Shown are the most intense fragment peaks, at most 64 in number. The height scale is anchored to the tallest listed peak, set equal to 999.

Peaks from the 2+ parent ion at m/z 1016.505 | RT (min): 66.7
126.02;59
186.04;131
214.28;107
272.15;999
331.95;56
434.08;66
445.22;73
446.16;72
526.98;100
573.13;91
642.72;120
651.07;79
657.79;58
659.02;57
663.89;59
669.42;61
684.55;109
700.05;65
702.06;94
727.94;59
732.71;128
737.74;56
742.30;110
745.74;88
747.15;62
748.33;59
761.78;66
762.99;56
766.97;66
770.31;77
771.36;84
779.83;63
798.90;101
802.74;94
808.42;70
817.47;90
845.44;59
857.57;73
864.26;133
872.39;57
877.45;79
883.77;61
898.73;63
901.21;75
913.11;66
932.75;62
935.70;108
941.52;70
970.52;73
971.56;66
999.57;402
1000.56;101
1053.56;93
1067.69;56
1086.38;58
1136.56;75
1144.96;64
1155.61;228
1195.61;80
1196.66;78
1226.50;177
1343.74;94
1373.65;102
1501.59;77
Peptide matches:
1. NVTTDQFAGVAADELIDPR, 0.99
Molecular formula: C87H138N24O32 | Calculated monoisotopic mass: 2030.9909 Da | Bond coverage: 9 of 18 | Precursor neutral mass: 2030.995 Da | Stretches of unproven order: N1-V2, T3-D5, G9-V10, E14-D17, P18-R19
Peak assignments:
* 186.04 = a2
* 214.28 = b2
* 272.15 = y2
* 742.30 = y6
* 857.57 = y7
* 877.45 = b8
* 999.57 = y9
* 1000.56 = y9 iso1
* 1086.38 = b11-H2O
* 1155.61 = y11
* 1226.50 = y12
* 1373.65 = y13
* 1501.59 = y14

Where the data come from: The protein sample was treated with trypsin for digestion. Setup: Orbitrap Fusion, HCD. The fragment scans are low resolution (about ±0.5 m/z).